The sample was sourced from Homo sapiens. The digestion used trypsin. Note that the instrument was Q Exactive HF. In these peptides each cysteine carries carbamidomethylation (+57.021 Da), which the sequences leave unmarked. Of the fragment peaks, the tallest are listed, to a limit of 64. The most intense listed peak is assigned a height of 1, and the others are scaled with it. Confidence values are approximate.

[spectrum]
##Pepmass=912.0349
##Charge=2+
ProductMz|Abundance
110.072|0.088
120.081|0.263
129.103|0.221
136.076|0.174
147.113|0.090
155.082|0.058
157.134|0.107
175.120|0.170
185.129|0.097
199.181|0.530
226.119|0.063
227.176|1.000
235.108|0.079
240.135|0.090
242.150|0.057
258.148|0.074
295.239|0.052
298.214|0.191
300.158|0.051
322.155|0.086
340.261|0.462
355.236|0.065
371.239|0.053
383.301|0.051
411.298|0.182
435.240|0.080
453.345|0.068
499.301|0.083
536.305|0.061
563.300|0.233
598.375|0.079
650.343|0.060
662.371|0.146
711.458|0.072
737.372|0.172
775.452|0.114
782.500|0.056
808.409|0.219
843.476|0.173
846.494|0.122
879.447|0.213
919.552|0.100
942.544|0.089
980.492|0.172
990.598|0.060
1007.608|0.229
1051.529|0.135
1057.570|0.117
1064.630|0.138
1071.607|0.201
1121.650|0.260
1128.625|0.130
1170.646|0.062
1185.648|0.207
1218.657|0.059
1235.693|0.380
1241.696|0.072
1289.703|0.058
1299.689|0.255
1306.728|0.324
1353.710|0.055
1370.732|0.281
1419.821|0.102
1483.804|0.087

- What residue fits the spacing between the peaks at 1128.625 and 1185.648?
  The gap amounts to 57.023; the matching residue is glycine (G) at residue mass 57.021.

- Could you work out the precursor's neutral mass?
  The calculation (m/z − 1.00728) × 2 returns 1822.055 Da.

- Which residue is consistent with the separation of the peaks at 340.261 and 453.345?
  The separation is 113.084, consistent with leucine or isoleucine (L/I) at residue mass 113.084.

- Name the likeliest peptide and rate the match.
  LIILANGGPQALVQIM(+15.99)R (prob. 99%)

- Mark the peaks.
  * 227.176 = b_2
* 199.181 = a_2
* 340.261 = b_3
* 1235.693 = y_12-CH4SO
* 1306.728 = y_13-CH4SO
* 1370.732 = y_13
* 1121.650 = y_11-CH4SO
* 1299.689 = y_12
* 563.300 = y_4
* 1007.608 = y_9-CH4SO
* 1185.648 = y_11
* 1071.607 = y_9
* 298.214 = internal ILA
* 411.298 = internal IILA
* 175.120 = y_1
* 662.371 = y_5
* 1064.630 = y_10-CH4SO
* 1128.625 = y_10
* 846.494 = y_7
* 775.452 = y_6
* 157.134 = internal LA-CO
* 1419.821 = y_14-CH4SO
* 185.129 = internal LA
* 1483.804 = y_14
* 322.155 = y_2
* 499.301 = y_4-CH4SO
* 435.240 = y_3
* 711.458 = y_6-CH4SO
* 453.345 = b_4
* 226.119 = internal PQ
* 536.305 = y_9++
* 650.343 = y_12++
* 155.082 = internal GP
* 242.150 = internal QI
* 1353.710 = y_13-NH3
* 371.239 = y_3-CH4SO

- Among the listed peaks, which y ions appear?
  y1, y2, y3, y4, y5, y6, y7, y9, y10, y11, y12, y13 and y14.

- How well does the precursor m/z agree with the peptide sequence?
  The calculated m/z comes out at 912.0322, for an error of +2.9 ppm.

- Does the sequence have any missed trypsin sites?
  No, none.